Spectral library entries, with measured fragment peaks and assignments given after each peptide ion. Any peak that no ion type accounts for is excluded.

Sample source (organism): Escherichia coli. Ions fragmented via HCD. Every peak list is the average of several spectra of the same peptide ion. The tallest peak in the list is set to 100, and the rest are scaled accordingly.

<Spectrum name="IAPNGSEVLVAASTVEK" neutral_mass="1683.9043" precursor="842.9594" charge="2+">
<peak_mz>129.1035 147.1140 185.1297 212.1047 258.1457 269.1258 276.1573 485.2032 563.3061 584.2711 634.3433 705.3845 750.9010 804.4486 917.5369 1016.6024 1145.6422 1289.7043 1403.7489</peak_mz>
<abundance>67.6 61.3 21.1 81.1 43.4 34.8 41.7 34.9 27.6 35.5 34.0 100.0 37.5 68.9 97.9 40.1 25.3 33.2 34.1</abundance>
<label>"y_1-H2O" "y_1" "b_2" "int(PN)" "y_2-H2O" "int(PNG)" "y_2" "int(PNGSE)" "y_5" "int(PNGSEV)" "y_6" "y_7" "y_15²⁺" "y_8" "y_9" "y_10" "y_11" "y_13" "y_14"</label>
</Spectrum>
Confidence: near certain, 99%

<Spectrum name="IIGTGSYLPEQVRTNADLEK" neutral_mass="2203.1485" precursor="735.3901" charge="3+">
<peak_mz>199.1807 227.1768 258.1435 276.1562 284.1960 389.2397 700.3627 756.9047 838.4351 881.9502 882.4582 910.4623 980.4945 989.4991 1399.7196</peak_mz>
<abundance>100.0 24.2 19.6 12.4 9.5 15.8 63.9 21.4 13.9 11.5 15.0 24.3 15.6 63.4 76.9</abundance>
<label>"a_2" "b_2" "y_2-H2O" "y_2" "b_3" "y_3" "y_12²⁺" "y_13²⁺" "y_14²⁺" "y_15²⁺" "y_15²⁺ iso1" "y_16²⁺" "y_18-H2O²⁺" "y_18²⁺" "y_12"</label>
</Spectrum>
Confidence: near certain, 99%

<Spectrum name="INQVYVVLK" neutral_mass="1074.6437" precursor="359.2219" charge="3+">
<peak_mz>129.1026 130.0866 136.0759 147.1129 171.1491 185.1648 199.1444 200.1391 211.1083 213.1600 228.1345 242.1864 243.1095 260.1968 328.1988 338.1849 339.1673 342.1763 356.1928 427.2659 455.2603 458.3335 505.2412 621.3978</peak_mz>
<abundance>40.0 32.5 100.0 54.5 11.3 19.1 15.1 6.8 3.9 6.1 22.5 8.1 16.5 47.4 3.5 2.1 5.3 15.0 42.7 2.4 6.9 17.2 2.2 5.1</abundance>
<label>"y_1-H2O" "y_1-NH3" "imm(Y)" "y_1" "int(VV-CO)" "int(VL-CO)" "int(VV)" "a_2" "b_2-NH3" "int(VL)" "b_2" "y_2-H2O" "int(NQ)" "y_2" "a_3" "b_3-H2O" "b_3-NH3" "int(NQV)" "b_3" "a_4" "b_4" "y_4" "int(NQVY)" "y_5"</label>
</Spectrum>
Confidence: near certain, 99%

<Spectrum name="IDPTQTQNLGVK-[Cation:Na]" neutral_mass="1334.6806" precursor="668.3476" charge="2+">
<peak_mz>101.0710 169.0970 201.1237 229.1180 309.1564 325.1861 327.1667 505.7666 545.2848 545.7835 554.2935 611.8077 680.3719 781.4163 891.4638 892.4524 909.4786 992.5244 993.5042 1010.5261 1107.5786 1222.6074</peak_mz>
<abundance>35.9 10.8 51.9 34.4 18.5 14.9 14.3 15.1 11.7 13.2 87.6 14.2 15.4 54.2 10.2 29.0 65.3 10.7 15.0 93.4 100.0 17.5</abundance>
<label>"imm(Q)" "y_1" "a_2" "b_2" "int(PTQ-H2O)" "y_3" "int(PTQ)" "y_9²⁺" "y_10-H2O²⁺" "y_10-NH3²⁺" "y_10²⁺" "y_11²⁺" "y_6" "y_7" "y_8-H2O" "y_8-NH3" "y_8" "y_9-H2O" "b_9-H2O" "y_9" "y_10" "y_11"</label>
</Spectrum>
Confidence: near certain, 99%

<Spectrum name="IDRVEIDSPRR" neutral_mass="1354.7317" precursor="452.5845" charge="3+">
<peak_mz>102.0555 112.0873 157.1094 158.0928 175.1194 201.1236 206.1273 214.6403 229.1184 249.1515 249.6437 258.1565 307.1655 372.2130 376.5484 385.2201 411.2463 436.7332 446.5796 446.9128 486.2682 498.2807 515.3088 555.8047 841.4426</peak_mz>
<abundance>5.1 8.3 2.7 4.2 27.1 3.8 4.4 3.8 3.0 2.8 5.2 100.0 2.9 8.3 17.2 4.1 5.4 2.2 4.1 4.9 5.6 4.4 2.2 2.8 28.0</abundance>
<label>"imm(E)" "imm(R-NH3)" "y_1-H2O" "y_1-NH3" "y_1" "a_2" "y_3-NH3²⁺" "y_3²⁺" "b_2" "y_4-H2O²⁺" "y_4-NH3²⁺" "y_4²⁺" "b_5²⁺" "y_6²⁺" "y_9³⁺" "b_3" "y_3-NH3" "y_7²⁺" "parent-H2O³⁺" "parent-NH3³⁺" "y_8²⁺" "y_4-NH3" "y_4" "y_9-NH3²⁺" "b_7"</label>
</Spectrum>
Confidence: near certain, 99%